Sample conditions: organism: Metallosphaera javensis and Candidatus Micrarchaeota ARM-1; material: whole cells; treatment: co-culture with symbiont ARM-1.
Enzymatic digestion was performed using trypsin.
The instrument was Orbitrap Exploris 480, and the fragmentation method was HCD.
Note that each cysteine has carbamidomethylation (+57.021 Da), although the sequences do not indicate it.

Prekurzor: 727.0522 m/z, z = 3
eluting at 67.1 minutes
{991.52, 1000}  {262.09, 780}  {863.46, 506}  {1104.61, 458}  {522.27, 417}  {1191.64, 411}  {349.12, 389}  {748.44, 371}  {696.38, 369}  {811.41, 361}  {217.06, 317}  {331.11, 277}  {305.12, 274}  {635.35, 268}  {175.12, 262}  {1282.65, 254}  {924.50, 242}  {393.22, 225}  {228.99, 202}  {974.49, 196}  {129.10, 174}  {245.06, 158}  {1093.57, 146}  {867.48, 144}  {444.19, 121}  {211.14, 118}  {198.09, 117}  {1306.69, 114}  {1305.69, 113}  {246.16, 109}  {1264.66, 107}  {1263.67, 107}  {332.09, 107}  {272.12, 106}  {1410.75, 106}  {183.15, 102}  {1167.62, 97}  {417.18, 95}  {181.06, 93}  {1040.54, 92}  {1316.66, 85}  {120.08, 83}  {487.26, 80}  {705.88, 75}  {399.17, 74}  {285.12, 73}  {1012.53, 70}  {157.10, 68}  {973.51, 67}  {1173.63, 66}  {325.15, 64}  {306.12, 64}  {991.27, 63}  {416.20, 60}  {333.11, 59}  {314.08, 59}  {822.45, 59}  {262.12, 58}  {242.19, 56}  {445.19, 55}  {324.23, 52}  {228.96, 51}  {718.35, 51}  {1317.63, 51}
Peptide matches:
1. VGDSSPIIKDGSVIDGGFFIR, probability 99%
Molecular formula: C98H155N25O31; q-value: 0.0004; Observed mass: 2178.135 Da
Assignments:
{991.52, 1000} [?]  {262.09, 780} [?]  {863.46, 506} [?]  {1104.61, 458} [?]  {522.27, 417} [?]  {1191.64, 411} [?]  {349.12, 389} [?]  {748.44, 371} [?]  {696.38, 369} [y6+]  {811.41, 361} [y7+]  {217.06, 317} [?]  {331.11, 277} [?]  {305.12, 274} [?]  {635.35, 268} [?]  {175.12, 262} [y1+]  {1282.65, 254} [y12+]  {924.50, 242} [y8+]  {393.22, 225} [?]  {228.99, 202} [?]  {974.49, 196} [?]  {129.10, 174} [a2+]  {245.06, 158} [?]  {1093.57, 146} [y10-NH3+]  {867.48, 144} [y16++]  {444.19, 121} [?]  {211.14, 118} [?]  {198.09, 117} [?]  {1306.69, 114} [?]  {1305.69, 113} [?]  {246.16, 109} [?]  {1264.66, 107} [?]  {1263.67, 107} [?]  {332.09, 107} [?]  {272.12, 106} [b3+]  {1410.75, 106} [y13+]  {183.15, 102} [?]  {1167.62, 97} [y11+]  {417.18, 95} [?]  {181.06, 93} [?]  {1040.54, 92} [y20++]  {1316.66, 85} [?]  {120.08, 83} [Imm-F]  {487.26, 80} [?]  {705.88, 75} [y13++]  {399.17, 74} [?]  {285.12, 73} [?]  {1012.53, 70} [b10+]  {157.10, 68} [b2+]  {973.51, 67} [?]  {1173.63, 66} [?]  {325.15, 64} [?]  {306.12, 64} [?]  {991.27, 63} [?]  {416.20, 60} [?]  {333.11, 59} [?]  {314.08, 59} [?]  {822.45, 59} [?]  {262.12, 58} [int(GGF)]  {242.19, 56} [?]  {445.19, 55} [?]  {324.23, 52} [int(PII)]  {228.96, 51} [?]  {718.35, 51} [?]  {1317.63, 51} [?]
Apparently also in the isolation window: M(ox)NSIQDLIEFAR/2 at m/z 726.86, with 246.16 (y2+); 262.09 (b2+); 349.12 (b3+); 393.22 (y3+); 522.27 (y4+); 635.35 (y5+); 748.44 (y6+); 863.46 (y7+); 991.52 (y8+); 1104.61 (y9+); 1191.64 (y10+); 1305.69 (y11+)